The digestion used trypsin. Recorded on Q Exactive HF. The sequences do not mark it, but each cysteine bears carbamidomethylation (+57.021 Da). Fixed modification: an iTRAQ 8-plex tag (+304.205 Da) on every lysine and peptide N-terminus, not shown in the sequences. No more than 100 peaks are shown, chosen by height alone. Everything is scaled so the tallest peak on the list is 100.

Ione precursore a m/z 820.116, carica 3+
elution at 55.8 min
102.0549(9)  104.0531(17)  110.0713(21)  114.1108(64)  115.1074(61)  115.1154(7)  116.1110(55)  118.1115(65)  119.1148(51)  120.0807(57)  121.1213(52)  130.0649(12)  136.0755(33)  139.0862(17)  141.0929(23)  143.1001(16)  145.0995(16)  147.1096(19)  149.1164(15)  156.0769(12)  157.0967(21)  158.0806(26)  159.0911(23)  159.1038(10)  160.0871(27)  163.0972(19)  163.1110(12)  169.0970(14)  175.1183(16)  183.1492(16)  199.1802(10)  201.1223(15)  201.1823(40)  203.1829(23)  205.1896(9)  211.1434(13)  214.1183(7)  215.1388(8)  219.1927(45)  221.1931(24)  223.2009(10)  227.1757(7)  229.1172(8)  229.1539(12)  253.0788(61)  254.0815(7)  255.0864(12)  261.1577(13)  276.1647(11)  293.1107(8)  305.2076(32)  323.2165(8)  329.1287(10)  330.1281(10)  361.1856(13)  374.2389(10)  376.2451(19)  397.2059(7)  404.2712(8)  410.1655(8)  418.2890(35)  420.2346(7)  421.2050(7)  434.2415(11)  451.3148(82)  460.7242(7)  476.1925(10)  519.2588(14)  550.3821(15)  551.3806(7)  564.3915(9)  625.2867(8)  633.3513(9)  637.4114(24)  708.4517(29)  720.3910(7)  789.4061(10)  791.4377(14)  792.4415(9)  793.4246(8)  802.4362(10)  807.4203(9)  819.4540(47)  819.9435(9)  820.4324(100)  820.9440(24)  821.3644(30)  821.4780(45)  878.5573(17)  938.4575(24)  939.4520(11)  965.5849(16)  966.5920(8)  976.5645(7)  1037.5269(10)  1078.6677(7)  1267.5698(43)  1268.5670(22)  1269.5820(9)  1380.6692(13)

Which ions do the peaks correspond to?
102.0549 [Imm-E], 104.0531 [Imm-M], 114.1108 [reporter ion], 115.1074 [reporter ion], 115.1154 [reporter ion], 116.1110 [reporter ion], 118.1115 [reporter ion], 119.1148 [reporter ion], 121.1213 [reporter ion], 330.1281 [int. VDD], 376.2451 [b1+], 451.3148 [y1+], 550.3821 [y2+], 551.3806 [y2+ isotope], 637.4114 [y3+], 708.4517 [y4+], 720.3910 [b4+], 789.4061 [b5-H2O+], 807.4203 [b5+], 878.5573 [y6+], 938.4575 [b6+], 965.5849 [y7+], 966.5920 [y7+ isotope], 1037.5269 [b7+], 1078.6677 [y8+], 1267.5698 [b9+], 1268.5670 [b9+ isotope], 1380.6692 [b10+]

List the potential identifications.
ATENSMVDDLISGIASVK
How sure: 99%

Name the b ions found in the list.
b1, b4, b5, b6, b7, b9 and b10.

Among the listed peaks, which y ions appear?
y1, y2, y3, y4, y6, y7 and y8.